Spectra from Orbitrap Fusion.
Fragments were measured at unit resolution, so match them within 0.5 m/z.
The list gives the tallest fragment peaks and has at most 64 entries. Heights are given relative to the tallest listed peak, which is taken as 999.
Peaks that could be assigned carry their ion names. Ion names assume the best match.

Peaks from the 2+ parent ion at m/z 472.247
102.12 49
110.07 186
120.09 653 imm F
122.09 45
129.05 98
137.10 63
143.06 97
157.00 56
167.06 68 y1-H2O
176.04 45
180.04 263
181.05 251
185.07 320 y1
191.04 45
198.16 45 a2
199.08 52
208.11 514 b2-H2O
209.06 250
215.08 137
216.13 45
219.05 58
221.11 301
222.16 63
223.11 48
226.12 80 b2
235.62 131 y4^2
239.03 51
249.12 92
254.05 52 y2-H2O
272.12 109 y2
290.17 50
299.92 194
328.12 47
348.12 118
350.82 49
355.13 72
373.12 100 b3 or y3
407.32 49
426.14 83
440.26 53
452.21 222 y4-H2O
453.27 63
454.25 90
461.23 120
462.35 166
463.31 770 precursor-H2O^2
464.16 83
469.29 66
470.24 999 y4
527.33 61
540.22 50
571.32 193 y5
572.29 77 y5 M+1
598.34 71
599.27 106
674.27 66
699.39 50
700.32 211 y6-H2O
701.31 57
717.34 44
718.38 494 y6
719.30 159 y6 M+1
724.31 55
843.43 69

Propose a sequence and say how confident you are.
QPFTPTSR[Label:13C(6)15N(4)]
Confidence: 0.99
Other candidates: none